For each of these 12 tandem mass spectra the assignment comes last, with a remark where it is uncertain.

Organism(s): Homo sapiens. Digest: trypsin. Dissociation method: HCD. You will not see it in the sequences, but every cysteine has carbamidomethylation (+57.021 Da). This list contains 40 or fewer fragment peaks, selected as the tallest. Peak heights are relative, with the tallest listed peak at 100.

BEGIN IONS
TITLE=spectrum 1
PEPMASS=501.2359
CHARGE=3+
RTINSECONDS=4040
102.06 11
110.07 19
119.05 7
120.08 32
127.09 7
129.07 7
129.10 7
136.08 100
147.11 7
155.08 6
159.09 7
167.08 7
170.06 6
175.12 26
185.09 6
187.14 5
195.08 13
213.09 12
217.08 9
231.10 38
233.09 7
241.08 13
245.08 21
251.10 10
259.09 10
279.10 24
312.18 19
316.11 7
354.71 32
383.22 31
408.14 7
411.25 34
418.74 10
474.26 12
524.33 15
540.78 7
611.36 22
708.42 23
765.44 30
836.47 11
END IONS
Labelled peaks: 175.12 (y1+ +R), 312.18 (y2+ +H), 411.25 (y3+ +V), 524.33 (y4+ +I), 611.36 (y5+ +S), 708.42 (y6+ +P), 354.71 (y6++), 765.44 (y7+ +G), 383.22 (y7++), 836.47 (y8+ +A), 418.74 (y8++), 540.78 (y10++ +DE), 259.09 (b2+ +Q[Deamidated]E), 474.26 (y9-H2O++), 241.08 (b2-H2O+), 102.06 (a1+), 231.10 (a2+), 127.09 (GP-CO internal), 129.07 (AG internal), 155.08 (GP internal), 167.08 (PS-H2O internal), 185.09 (PS internal), 217.08 (DE-CO internal), 245.08 (DE internal), 251.10 (YD-CO internal), 279.10 (YD internal), 316.11 (DEA internal), 408.14 (EYD internal), 110.07 (H immonium), 136.08 (Y immonium)
Match: Q[Deamidated]EYDEAGPSIVHR
ID confidence: very high, 98%
PTMs: deamidation on Q1 | Calculated monoisotopic mass: 1500.6845 Da | Order not fixed by the main ion series: Q1-E2, D4-E5

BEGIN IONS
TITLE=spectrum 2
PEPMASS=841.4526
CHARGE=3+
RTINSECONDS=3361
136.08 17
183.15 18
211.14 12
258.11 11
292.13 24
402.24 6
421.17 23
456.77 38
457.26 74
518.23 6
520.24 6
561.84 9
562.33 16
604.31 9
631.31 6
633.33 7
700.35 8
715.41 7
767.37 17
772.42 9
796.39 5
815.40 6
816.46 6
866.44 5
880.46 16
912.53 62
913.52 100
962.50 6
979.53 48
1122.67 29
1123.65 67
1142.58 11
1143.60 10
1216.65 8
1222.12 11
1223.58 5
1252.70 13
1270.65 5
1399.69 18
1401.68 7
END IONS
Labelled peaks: 402.24 (y3+ +VQR), 715.41 (y6+ +AQ[Deamidated]L), 816.46 (y7+ +T), 913.52 (y8+ +P), 457.26 (y8++), 1123.65 (y10+ +PI), 562.33 (y10++), 1252.70 (y11+ +E), 772.42 (y13++ +YQ), 604.31 (b5+), 767.37 (b6+ +Y), 880.46 (b7+ +L), 979.53 (b8+ +V), 1142.58 (b9+ +Y), 1270.65 (b10+ +Q), 1399.69 (b11+ +E), 962.50 (b8-NH3+), 183.15 (PI-CO internal), 211.14 (PI internal), 258.11 (QE internal), 292.13 (QY internal), 421.17 (YQE internal), 518.23 (YQEP internal), 520.24 (VYQE internal), 136.08 (Y immonium)
Match: LAQQYYLVYQEPIPTAQ[Deamidated]LVQR
ID confidence: high, 90%
Lower-ranked matches: LAQQYYLVYQEPIPTAQLVQ[Deamidated]R - very low, 10%
The fragments leave the site open.
PTMs: deamidation on Q17 | Calculated monoisotopic mass: 2521.3217 Da | Order not fixed by the main ion series: L1-Y5, P12-I13, A16-L18, V19-R21

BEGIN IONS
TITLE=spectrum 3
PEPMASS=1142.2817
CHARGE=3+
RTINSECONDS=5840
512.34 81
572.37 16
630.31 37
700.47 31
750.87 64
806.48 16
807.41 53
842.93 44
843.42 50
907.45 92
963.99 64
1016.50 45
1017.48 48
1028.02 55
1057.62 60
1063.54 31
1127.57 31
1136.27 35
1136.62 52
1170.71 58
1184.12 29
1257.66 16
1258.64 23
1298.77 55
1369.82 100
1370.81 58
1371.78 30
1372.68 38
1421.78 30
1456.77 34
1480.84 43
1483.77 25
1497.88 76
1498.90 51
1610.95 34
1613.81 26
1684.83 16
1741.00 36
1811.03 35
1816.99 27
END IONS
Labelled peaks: 572.37 (y5+), 700.47 (y6+ +K), 1057.62 (y9+ +DEL), 1170.71 (y10+ +I), 1298.77 (y11+ +Q), 1369.82 (y12+ +A), 1497.88 (y13+ +Q), 1610.95 (y14+ +L), 1811.03 (y16+ +AE), 1016.50 (b9+), 1257.66 (b11+ +LQ), 1372.68 (b12+ +D), 750.87 (b13++ +Q), 1613.81 (b14+ +I), 807.41 (b14++), 1684.83 (b15+ +A), 842.93 (b15++), 907.45 (b16++ +E), 963.99 (b17++ +L), 1028.02 (b18++ +Q), 1063.54 (b19++ +A), 1127.57 (b20++ +Q), 1184.12 (b21++ +I), 1480.84 (y13-NH3+), 1136.27 (precursor-NH3+++)
Match: RKLDGETTDLQDQIAELQAQIDELKLQLAK selected as M+1
ID confidence: high, 90%
PTMs: none | Calculated monoisotopic mass: 3422.8257 Da | Order not fixed by the main ion series: R1-D9, L10-Q11, D22-L24, L26-K30

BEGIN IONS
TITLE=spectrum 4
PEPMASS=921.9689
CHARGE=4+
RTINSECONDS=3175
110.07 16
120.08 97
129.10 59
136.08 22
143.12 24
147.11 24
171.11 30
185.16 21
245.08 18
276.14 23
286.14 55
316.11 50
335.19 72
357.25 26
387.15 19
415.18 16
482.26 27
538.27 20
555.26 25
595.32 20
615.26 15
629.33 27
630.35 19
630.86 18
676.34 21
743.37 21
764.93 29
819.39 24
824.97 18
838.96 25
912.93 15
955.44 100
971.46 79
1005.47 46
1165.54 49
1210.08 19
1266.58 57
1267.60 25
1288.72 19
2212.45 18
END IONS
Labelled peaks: 147.11 (y1+ +K), 335.19 (y3+ +ST), 482.26 (y4+ +F), 629.33 (y5+ +F), 743.37 (y6+ +N), 971.46 (y8+ +NN), 1165.54 (y10+ +GH), 1266.58 (y11+ +T), 819.39 (y15++), 955.44 (y19++), 171.11 (b2+ +VA), 286.14 (b3+ +D), 415.18 (b4+ +E), 615.26 (b6+ +AE), 129.10 (y1-H2O+), 143.12 (a2+), 245.08 (DE internal), 276.14 (GAF internal), 316.11 (ADE internal), 387.15 (ADEA internal), 110.07 (H immonium), 120.08 (F immonium), 136.08 (Y immonium)
Match: VADEAEK[Acetyl]YKLVLGAFVGGSAGNSLTGHNNNFFSTK
ID confidence: moderate, 70%
Lower-ranked matches: VADEAEKYK[Acetyl]LVLGAFVGGSAGNSLTGHNNNFFSTK - very low, 15%; none of these - very low, 15%
The fragments leave the site open.

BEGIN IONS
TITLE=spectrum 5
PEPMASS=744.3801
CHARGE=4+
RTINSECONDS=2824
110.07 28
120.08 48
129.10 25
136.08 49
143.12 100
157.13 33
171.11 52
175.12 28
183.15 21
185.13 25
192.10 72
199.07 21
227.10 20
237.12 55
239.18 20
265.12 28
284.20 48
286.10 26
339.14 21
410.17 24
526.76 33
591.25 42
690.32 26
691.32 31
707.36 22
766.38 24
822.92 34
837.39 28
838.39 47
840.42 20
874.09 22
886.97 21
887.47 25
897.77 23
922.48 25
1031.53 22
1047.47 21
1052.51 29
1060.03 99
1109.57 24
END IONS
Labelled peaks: 175.12 (y1+ +R), 1047.47 (y9+), 822.92 (y14++), 886.97 (y15++ +K), 922.48 (y16++ +A), 1031.53 (y18++ +SM), 1060.03 (y19++ +G), 1109.57 (y20++ +V), 874.09 (y24+++), 897.77 (y25+++ +A), 171.11 (b2+ +GI), 284.20 (b3+ +L), 265.12 (y4-H2O++), 143.12 (a2+), 157.13 (LA-CO internal), 185.13 (LA internal), 887.47 (y15++ iso1)
Match: GILAADESVGSMAKRLSQIGVENTEENR
ID confidence: high, 90%
PTMs: none | Calculated monoisotopic mass: 2973.4826 Da | Order not fixed by the main ion series: G1-I2, A5-S8, S11-M12, R15-I19, G20-N27

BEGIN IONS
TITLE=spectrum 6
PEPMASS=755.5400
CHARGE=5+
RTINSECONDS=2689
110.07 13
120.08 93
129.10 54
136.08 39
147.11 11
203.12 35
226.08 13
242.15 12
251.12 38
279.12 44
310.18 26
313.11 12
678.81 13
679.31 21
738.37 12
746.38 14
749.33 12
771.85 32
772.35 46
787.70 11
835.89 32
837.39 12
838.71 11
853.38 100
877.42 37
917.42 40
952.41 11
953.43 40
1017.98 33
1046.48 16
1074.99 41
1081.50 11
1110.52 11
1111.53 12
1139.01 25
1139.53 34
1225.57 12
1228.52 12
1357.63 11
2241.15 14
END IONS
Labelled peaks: 147.11 (y1+ +K), 310.18 (y2+ +Y), 837.39 (y6+), 952.41 (y7+ +D), 1228.52 (y9+ +FE), 678.81 (y10++ +K), 771.85 (y12++ +GE), 853.38 (y13++ +Y), 953.43 (y15++ +SI), 1046.48 (y17++ +GE), 1074.99 (y18++ +G), 917.42 (y24+++), 877.42 (b8+), 1111.53 (b10+ +FS), 1225.57 (b11+ +N), 129.10 (y1-H2O+), 242.15 (IQ internal), 251.12 (FM-CO internal), 279.12 (FM internal), 110.07 (H immonium), 120.08 (F immonium), 136.08 (Y immonium), 772.35 (y12++ iso1)
Match: KFMIQGGDFSNQNGTGGESIYGEKFEDENFHYK
ID confidence: high, 90%
PTMs: none | Calculated monoisotopic mass: 3772.6740 Da | Order not fixed by the main ion series: K1-D8, Q12-T15, G17-E18, S19-I20, G22-E23, F25-E26, E28-H31

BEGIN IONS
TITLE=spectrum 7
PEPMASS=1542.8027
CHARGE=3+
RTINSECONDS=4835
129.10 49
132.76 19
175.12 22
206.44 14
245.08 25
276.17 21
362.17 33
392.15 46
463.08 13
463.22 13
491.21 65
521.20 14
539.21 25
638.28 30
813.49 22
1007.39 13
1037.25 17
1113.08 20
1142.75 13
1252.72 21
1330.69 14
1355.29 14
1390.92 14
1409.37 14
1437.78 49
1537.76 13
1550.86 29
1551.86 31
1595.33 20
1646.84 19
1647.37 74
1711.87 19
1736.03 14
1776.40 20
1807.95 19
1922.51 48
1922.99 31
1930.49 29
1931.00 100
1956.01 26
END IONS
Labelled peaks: 175.12 (y1+ +R), 813.49 (y7+), 1437.78 (y12+), 1550.86 (y13+ +L), 1956.01 (y16+ +FEQ[Deamidated]), 1647.37 (y27++), 1711.87 (y28++ +E), 1776.40 (y29++ +E), 1931.00 (y32++ +PLV), 362.17 (b3+ +VFD), 491.21 (b4+ +E), 638.28 (b5+ +F), 463.22 (a4+), 245.08 (DE internal), 276.17 (FK internal), 392.15 (FDE internal), 539.21 (FDEF internal), 1551.86 (y13+ iso1)
Match: VFDEFKPLVEEPQNLIKQNCELFEQ[Deamidated]LGEYKFQNALLVR
ID confidence: very low, 25%
Lower-ranked matches: VFDEFKPLVEEPQNLIKQN[Deamidated]CELFEQLGEYKFQNALLVR - very low, 20%; VFDEFKPLVEEPQ[Deamidated]NLIKQNCELFEQLGEYKFQNALLVR - very low, 15%; VFDEFKPLVEEPQN[Deamidated]LIKQNCELFEQLGEYKFQNALLVR - very low, 15%; none of these - very low, 25%
The fragments leave the site open.

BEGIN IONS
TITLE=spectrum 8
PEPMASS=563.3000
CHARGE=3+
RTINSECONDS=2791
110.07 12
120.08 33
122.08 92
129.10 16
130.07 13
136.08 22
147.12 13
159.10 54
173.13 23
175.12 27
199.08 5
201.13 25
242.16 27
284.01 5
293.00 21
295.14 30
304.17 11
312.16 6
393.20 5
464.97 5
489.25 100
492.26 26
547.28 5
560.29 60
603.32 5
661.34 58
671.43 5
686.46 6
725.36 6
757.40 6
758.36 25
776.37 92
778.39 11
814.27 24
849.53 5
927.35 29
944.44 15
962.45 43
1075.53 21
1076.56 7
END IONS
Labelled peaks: 661.34 (y6+), 1075.53 (y9+ +IWD)
Match: [Carbamyl]-TVKLQIWDTAGQER
ID confidence: low, 60%
Lower-ranked matches: none of these - low, 40%

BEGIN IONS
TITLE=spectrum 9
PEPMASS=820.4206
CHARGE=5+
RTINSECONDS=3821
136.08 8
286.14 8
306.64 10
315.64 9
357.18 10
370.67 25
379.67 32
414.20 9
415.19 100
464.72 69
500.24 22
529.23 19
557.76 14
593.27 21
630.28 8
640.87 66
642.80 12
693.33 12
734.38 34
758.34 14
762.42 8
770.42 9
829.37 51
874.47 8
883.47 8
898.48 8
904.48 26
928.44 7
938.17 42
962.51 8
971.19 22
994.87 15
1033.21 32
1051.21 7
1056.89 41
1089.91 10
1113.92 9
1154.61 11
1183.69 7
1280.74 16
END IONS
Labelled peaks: 874.47 (y8+), 1183.69 (y11+ +PLV), 1280.74 (y12+ +P), 640.87 (y12++), 762.42 (y14++ +NE), 883.47 (y16++ +EL), 904.48 (y24+++), 938.17 (y25+++ +T), 971.19 (y26+++ +V), 994.87 (y27+++ +A), 1033.21 (y28+++ +D), 1056.89 (y29+++ +A), 1089.91 (y30+++ +V), 286.14 (VAD internal), 357.18 (ELN internal), 136.08 (Y immonium)
Match: [Acetyl]-SGSAADTQAVADAVTYQLGFHSIELNEPPLVHTAASLFK
ID confidence: high, 90%
PTMs: acetylation on the N-terminus | Calculated monoisotopic mass: 4097.0382 Da | Order not fixed by the main ion series: S1-A9, Y16-I23, E24-L25, N26-E27, P29-V31, H32-K39

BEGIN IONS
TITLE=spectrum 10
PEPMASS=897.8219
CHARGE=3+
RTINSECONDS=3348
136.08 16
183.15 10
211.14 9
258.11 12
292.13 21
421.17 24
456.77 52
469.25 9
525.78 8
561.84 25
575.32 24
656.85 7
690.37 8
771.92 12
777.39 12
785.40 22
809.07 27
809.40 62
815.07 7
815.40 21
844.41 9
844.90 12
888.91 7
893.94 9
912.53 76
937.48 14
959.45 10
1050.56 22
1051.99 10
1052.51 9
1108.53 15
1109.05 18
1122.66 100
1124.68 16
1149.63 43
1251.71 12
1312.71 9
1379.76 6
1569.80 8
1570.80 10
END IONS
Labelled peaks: 912.53 (y8+), 456.77 (y8++), 1122.66 (y10+ +PI), 561.84 (y10++), 1251.71 (y11+ +E), 1379.76 (y12+ +Q), 771.92 (y13++ +Y), 937.48 (b7+), 469.25 (b7++), 1050.56 (b8+ +L), 525.78 (b8++), 1149.63 (b9+ +V), 575.32 (b9++), 656.85 (b10++ +Y), 1569.80 (b12+ +QE), 785.40 (b12++), 183.15 (PI-CO internal), 211.14 (PI internal), 258.11 (QE internal), 292.13 (QY internal), 421.17 (YQE internal), 136.08 (Y immonium), 1570.80 (b12+ iso1)
Match: [Acetyl]-KLAQQYYLVYQEPIPTAQLVQR
ID confidence: high, 90%
PTMs: acetylation on the N-terminus | Calculated monoisotopic mass: 2690.4432 Da | Order not fixed by the main ion series: K1-Y7, P13-I14, P15-R22

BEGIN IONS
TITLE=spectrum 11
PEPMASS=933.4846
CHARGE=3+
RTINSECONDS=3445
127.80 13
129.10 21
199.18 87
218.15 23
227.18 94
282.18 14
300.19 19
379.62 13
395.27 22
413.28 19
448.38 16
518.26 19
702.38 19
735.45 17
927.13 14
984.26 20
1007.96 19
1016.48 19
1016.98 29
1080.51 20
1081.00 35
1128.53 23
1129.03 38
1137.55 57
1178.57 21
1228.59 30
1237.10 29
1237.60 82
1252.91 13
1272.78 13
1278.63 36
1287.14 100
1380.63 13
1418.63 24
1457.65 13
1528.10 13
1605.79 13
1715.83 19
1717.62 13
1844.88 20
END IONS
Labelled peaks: 218.15 (y2+ +AK), 518.26 (y5+ +GQD), 702.38 (y7+ +LA), 1016.48 (y19++), 1237.10 (y23++), 227.18 (b2+ +IL), 413.28 (b4+ +VS), 129.10 (y1-H2O+), 1128.53 (y21-NH3++), 1228.59 (y23-NH3++), 395.27 (b4-H2O+), 199.18 (a2+), 282.18 (LVS-H2O internal), 300.19 (LVS internal), 1016.98 (y19++ iso1), 1129.03 (y21-NH3++ iso1), 1237.60 (y23++ iso1)
Match: ILVSLLQANRN[Deamidated]EGDDVDKDLAGQDAK
ID confidence: very low, 35%
Lower-ranked matches: ILVSLLQAN[Deamidated]RNEGDDVDKDLAGQDAK - very low, 25%; ILVSLLQANRNEGDDVDKDLAGQDAK selected as M+1 - very low, 20%; none of these - very low, 20%

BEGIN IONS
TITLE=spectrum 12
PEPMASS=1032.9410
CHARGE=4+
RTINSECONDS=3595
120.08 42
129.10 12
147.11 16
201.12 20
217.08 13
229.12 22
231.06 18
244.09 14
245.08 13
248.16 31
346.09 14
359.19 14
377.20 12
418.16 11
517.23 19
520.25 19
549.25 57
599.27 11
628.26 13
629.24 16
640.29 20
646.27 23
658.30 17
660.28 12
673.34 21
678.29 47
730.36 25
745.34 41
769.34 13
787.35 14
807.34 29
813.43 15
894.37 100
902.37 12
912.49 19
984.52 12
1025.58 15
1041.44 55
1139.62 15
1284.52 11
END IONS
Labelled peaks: 147.11 (y1+ +K), 248.16 (y2+ +T), 377.20 (y3+ +E), 549.25 (y5+ +GD), 678.29 (y6+ +E), 807.34 (y7+ +E), 894.37 (y8+ +S), 1041.44 (y9+ +F), 1284.52 (y11+ +DQ), 229.12 (b2+ +VE), 646.27 (b6+), 745.34 (b7+ +V), 129.10 (y1-H2O+), 359.19 (y3-H2O+), 660.28 (y6-H2O+), 628.26 (b6-H2O+), 629.24 (b6-NH3+), 201.12 (a2+), 217.08 (ES internal), 231.06 (DD internal), 244.09 (EN internal), 245.08 (DE internal), 346.09 (DDD internal), 418.16 (SSEN internal), 520.25 (PSPTH internal), 120.08 (F immonium)
Match: VESSENVPSPTHPPVVINAADDDEDDDDQFSEEGDETK
ID confidence: high, 90%
PTMs: none | Calculated monoisotopic mass: 4127.7363 Da | Order not fixed by the main ion series: V1-E2, S3-N6, P8-D27, D28-Q29, G34-D35